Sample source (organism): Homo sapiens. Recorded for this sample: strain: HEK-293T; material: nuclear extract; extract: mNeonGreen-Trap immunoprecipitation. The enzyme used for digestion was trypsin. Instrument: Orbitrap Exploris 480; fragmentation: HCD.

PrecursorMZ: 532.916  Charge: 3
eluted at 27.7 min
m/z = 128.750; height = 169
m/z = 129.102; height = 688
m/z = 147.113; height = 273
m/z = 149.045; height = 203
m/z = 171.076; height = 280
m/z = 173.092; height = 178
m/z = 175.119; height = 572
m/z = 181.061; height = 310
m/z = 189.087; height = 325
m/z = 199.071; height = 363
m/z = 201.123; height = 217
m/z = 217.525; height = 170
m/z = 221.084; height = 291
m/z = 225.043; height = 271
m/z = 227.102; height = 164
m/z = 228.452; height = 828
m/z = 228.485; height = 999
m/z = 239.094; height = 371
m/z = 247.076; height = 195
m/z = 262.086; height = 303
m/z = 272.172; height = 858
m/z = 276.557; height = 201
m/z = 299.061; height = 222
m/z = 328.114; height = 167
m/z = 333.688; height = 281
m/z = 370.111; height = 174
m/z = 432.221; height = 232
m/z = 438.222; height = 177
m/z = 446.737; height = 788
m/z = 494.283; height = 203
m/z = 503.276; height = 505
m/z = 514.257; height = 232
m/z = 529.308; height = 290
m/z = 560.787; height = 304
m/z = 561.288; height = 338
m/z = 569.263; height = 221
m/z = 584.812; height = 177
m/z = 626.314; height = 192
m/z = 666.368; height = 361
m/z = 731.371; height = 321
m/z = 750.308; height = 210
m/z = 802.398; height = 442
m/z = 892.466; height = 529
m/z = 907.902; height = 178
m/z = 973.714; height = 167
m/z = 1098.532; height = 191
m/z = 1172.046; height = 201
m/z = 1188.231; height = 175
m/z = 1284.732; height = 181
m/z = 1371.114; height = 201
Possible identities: {"ESEMDLPEHKEPR": "99%"}
Modified residues: none; Molecular formula: C66H105N19O25S; Bonds covered: 8 of 12; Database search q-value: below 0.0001; Protein's organism: Homo sapiens; Order taken from the database: E1-E3, P7-E8, K10-E11
Assigned peaks: 175.119 y1, 189.087 a2, 199.071 b2-H2O, 272.172 y2, 328.114 b3-H2O, 333.688 y5^2, 438.222 y7-NH3^2, 446.737 y7^2, 503.276 y8^2, 529.308 y4, 560.787 y9^2, 561.288 y9^2 iso1, 626.314 y10^2, 666.368 y5, 892.466 y7